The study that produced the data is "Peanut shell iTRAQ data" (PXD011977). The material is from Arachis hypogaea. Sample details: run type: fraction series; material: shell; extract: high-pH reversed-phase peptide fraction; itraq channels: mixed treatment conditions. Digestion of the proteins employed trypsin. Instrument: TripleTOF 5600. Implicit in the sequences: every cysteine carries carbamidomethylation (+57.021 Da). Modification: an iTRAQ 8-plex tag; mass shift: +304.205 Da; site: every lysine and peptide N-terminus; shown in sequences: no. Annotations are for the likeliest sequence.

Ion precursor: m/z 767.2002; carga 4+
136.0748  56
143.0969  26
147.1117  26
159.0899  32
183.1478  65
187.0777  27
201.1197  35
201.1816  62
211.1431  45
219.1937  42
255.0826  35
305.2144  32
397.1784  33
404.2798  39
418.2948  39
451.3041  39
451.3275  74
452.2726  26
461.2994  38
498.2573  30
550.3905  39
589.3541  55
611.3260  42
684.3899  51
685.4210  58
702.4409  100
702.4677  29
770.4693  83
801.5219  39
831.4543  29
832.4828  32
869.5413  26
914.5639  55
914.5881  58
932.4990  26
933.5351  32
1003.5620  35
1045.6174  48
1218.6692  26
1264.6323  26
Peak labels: 550.3905 = y2 +VK | 770.4693 = y4 +GY | 869.5413 = y5 +V | 1218.6692 = y8 +FSD | 404.2798 = b1 +V | 461.2994 = b2 +G | 702.4409 = b4 +IQ | 801.5219 = b5 +V | 914.5881 = b6 +L | 685.4210 = b4-NH3 | 498.2573 = int(PISEA) | 136.0748 = immonium Y | 305.2144 = tag ion
Proposed peptide: VGIQVLPLLPISEALFSDVGYVK 0.90
PTMs: only the fixed ones | Precursor error: -10.5 ppm | Explained intensity: 37% | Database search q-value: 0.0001